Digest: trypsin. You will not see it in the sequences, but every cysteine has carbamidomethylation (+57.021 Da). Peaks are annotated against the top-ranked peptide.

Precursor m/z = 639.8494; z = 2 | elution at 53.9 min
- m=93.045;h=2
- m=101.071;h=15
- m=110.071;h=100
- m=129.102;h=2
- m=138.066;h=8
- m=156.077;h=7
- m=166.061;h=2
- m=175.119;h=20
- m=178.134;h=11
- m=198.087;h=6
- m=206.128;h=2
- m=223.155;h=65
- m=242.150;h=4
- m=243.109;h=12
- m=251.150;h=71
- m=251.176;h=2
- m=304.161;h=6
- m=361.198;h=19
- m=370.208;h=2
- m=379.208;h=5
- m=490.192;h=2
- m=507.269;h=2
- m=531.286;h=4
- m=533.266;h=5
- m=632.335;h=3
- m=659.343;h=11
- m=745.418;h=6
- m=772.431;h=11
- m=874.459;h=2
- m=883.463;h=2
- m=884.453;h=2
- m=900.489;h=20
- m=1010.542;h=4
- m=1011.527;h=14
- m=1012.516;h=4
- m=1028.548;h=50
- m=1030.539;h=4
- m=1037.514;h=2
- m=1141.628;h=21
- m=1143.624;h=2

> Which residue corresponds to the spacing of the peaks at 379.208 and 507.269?
With a residue mass of 128.059, glutamine (Q) matches the gap of 128.061.

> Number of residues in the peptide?
Its length is 10 residues.

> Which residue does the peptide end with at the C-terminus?
R (arginine).

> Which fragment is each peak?
Imm-H	110.07
b_2	251.15
a_2	223.16
y_8	1028.55
y_9	1141.63
y_1	175.12
y_7	900.49
b_3-H2O	361.20
Imm-Q	101.07
y_8-NH3	1011.53
int QN	243.11
y_6	772.43
y_5	659.34
y_2	304.16
b_3	379.21
y_8-H2O	1010.54
y_4	531.29
int LQ	242.15
b_4	507.27
y_7-NH3	883.46
int LQQ	370.21

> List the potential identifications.
HLQQLQNIER
Reliability: 0.99